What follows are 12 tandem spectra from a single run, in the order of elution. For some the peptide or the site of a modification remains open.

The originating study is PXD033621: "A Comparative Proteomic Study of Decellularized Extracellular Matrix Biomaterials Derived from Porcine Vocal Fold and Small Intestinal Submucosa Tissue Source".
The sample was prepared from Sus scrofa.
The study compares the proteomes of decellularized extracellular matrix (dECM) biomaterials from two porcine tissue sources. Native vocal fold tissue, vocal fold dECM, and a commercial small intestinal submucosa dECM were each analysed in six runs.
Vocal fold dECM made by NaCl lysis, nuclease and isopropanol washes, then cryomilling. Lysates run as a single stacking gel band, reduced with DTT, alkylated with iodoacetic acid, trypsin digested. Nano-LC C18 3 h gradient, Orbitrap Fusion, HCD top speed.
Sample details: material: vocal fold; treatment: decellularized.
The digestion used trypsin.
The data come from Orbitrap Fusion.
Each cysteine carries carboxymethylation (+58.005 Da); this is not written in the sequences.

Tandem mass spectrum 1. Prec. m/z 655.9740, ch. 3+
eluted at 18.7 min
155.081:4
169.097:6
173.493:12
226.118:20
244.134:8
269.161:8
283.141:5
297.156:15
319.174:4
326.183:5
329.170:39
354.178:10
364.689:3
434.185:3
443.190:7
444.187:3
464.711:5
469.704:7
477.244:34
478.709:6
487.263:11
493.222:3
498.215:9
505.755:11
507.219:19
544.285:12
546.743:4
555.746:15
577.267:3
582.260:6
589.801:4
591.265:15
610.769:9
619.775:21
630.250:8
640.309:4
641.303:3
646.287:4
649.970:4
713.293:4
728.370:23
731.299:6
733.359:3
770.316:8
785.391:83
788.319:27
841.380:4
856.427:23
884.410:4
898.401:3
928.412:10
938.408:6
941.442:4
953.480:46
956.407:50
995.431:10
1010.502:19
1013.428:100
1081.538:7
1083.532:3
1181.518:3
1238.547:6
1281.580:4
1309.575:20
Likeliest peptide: unidentified

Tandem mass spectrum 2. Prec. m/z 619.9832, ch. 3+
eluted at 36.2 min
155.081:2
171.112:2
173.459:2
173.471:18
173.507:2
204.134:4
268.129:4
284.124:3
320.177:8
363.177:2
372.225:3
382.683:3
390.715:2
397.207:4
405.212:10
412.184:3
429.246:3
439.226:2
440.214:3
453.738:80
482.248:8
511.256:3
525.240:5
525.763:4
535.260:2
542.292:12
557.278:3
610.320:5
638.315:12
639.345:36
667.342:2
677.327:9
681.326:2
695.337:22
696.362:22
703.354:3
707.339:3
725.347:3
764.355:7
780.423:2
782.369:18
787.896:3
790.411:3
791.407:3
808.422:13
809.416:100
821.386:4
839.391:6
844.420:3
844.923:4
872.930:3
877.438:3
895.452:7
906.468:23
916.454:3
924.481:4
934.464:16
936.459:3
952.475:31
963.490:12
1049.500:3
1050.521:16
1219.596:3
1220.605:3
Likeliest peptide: unidentified

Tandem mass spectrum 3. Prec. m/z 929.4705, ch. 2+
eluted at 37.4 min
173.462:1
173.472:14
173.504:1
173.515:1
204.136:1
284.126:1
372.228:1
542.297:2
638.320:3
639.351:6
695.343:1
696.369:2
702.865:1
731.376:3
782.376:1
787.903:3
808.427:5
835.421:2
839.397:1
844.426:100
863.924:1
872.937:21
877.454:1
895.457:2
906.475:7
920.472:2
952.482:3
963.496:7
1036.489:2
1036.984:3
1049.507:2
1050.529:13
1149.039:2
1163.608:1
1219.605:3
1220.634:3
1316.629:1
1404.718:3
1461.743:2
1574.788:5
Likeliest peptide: not identified

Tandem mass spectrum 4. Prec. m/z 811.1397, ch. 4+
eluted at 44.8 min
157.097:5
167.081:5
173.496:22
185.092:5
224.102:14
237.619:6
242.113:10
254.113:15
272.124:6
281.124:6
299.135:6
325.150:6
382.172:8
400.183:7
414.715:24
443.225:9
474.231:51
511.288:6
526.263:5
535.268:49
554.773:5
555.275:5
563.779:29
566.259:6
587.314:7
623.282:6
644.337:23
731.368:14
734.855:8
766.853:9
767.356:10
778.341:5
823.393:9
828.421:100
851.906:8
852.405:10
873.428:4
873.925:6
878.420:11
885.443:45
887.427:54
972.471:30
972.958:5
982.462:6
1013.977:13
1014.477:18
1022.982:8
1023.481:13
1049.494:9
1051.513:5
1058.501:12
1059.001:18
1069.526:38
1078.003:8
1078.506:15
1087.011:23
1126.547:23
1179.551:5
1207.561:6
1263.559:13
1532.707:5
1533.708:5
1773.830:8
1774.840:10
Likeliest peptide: unassigned

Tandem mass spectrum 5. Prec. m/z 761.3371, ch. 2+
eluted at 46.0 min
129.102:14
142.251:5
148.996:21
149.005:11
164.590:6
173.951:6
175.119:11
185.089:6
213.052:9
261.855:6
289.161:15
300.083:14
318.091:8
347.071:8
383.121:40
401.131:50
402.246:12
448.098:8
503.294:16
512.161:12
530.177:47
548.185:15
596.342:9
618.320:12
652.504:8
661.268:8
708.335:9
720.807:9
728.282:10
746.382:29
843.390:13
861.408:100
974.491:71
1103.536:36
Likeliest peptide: unassigned

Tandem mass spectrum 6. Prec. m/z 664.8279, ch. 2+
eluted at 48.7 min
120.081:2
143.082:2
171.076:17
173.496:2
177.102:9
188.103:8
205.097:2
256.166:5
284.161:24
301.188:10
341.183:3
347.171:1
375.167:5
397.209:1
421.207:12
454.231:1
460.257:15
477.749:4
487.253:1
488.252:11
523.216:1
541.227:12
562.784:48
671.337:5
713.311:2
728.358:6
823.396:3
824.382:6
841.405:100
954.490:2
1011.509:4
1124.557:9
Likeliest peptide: unassigned

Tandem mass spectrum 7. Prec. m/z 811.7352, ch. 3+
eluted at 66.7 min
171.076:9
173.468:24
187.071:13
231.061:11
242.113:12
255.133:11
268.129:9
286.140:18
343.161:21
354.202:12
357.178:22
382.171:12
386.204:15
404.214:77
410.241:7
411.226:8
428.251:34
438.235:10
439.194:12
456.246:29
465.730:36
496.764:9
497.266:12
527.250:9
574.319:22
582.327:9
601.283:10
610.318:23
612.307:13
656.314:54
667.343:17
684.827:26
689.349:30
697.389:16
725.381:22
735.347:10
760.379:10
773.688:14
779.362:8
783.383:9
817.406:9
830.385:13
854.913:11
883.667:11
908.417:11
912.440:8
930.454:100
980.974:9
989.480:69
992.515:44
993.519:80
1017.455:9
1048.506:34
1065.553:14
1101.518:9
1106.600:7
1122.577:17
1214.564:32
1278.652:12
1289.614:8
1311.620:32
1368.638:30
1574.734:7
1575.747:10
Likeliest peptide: unidentified

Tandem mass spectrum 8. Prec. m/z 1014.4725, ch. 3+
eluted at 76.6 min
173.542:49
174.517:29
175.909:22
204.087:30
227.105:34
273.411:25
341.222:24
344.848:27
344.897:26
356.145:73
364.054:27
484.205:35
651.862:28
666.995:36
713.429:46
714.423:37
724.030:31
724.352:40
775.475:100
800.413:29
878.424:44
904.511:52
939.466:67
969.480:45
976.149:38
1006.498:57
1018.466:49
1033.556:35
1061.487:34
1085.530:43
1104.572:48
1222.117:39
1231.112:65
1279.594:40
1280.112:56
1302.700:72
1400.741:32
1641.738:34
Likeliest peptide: none found

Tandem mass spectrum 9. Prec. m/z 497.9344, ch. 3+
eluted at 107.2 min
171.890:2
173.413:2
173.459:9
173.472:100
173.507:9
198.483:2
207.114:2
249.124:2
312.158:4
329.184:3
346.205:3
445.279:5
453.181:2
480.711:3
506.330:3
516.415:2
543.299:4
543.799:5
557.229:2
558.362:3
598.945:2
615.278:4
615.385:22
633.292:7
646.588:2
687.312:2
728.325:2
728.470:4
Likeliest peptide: FSSPVDMLGLVQAK [fairly high, 90%]
Elemental formula: C67H110N16O20S
Precursor mass error: +0.7 ppm
Explained intensity: 25%
Stretches of unproven order: F1-D6, V11-K14
Matched peaks:
445.279 y4
558.362 y5
615.385 y6
728.470 y7
633.292 b6
329.184 y3-17
615.278 b6-18
207.114 a2
312.158 internal-PVD

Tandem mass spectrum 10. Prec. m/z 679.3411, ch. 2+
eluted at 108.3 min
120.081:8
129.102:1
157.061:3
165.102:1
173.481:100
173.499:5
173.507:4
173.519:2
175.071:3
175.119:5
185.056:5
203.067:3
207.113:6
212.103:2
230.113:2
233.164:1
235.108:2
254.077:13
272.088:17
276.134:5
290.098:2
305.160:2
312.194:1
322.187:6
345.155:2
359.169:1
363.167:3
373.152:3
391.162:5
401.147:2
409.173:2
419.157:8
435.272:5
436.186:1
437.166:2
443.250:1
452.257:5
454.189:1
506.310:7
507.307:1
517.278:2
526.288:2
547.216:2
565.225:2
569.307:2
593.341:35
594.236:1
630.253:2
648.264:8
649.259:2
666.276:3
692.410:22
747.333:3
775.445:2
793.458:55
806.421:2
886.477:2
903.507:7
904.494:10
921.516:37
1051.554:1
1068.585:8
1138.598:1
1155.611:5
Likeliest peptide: not identified

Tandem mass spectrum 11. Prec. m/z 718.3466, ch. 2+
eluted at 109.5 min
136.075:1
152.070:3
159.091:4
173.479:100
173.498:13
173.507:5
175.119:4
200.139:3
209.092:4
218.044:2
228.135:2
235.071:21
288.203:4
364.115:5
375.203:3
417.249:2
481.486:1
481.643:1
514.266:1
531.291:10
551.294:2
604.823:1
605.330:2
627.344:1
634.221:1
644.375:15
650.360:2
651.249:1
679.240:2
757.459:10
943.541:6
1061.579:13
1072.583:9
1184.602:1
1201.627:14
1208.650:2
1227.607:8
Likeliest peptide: unknown

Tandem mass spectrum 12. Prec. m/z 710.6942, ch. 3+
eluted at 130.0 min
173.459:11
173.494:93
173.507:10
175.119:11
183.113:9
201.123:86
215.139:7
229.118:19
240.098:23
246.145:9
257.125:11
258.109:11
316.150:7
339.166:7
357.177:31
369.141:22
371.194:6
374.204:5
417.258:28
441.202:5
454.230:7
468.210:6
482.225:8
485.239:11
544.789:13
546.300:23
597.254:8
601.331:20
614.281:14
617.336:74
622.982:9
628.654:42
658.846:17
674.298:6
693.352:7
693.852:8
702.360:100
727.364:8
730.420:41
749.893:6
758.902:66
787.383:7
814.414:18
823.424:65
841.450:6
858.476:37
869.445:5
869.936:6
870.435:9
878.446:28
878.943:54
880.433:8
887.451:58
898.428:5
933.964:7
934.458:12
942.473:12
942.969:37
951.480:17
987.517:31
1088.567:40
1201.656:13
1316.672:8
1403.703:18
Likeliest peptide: no confident match